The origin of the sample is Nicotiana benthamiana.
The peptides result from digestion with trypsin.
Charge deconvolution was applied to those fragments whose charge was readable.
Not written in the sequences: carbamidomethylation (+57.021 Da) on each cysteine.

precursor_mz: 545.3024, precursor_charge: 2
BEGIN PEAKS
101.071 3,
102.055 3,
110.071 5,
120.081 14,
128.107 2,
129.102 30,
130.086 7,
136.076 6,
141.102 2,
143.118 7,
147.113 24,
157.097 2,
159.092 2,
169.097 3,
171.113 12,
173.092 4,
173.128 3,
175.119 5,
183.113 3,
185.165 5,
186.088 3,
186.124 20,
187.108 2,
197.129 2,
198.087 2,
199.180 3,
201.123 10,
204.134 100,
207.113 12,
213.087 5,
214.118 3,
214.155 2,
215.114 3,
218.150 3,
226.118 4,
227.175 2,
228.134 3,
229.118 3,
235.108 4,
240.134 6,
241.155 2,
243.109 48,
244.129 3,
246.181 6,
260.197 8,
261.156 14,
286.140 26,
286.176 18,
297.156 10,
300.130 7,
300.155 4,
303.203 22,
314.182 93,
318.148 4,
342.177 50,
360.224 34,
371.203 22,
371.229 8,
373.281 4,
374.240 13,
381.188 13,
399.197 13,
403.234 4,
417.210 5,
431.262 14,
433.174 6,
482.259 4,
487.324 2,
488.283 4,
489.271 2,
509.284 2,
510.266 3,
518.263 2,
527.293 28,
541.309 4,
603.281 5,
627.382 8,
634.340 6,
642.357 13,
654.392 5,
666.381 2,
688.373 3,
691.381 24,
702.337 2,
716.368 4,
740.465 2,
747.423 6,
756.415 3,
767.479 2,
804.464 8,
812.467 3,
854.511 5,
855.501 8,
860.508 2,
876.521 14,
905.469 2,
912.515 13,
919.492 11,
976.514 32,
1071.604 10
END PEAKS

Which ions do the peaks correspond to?
129.10: y1-H2O
130.09: y1-NH3
143.12: a2
147.11: y1
171.11: b2
244.13: y2-NH3
261.16: y2
286.14: b3
374.24: y3
482.26: b5-CH4SO
487.32: y4
603.28: b6
627.38: y6-CH4SO
688.37: a7
691.38: y6
716.37: b7
740.47: y7-CH4SO
804.46: y7
912.52: y9-CH4SO
919.49: y8
976.51: y9

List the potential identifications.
{"LGDIM(ox)GILNK": "secure"}

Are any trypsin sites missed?
None present.

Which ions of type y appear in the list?
y1, y2, y3, y4, y6, y7, y8 and y9.

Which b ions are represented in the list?
b2, b3, b6 and b7.

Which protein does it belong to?
50S ribosomal protein L19, chloroplastic-like (LOC104229964, A0A1U7WUM5, Nicotiana sylvestris), residues 102 to 111; number of other genes with the same peptide: 2.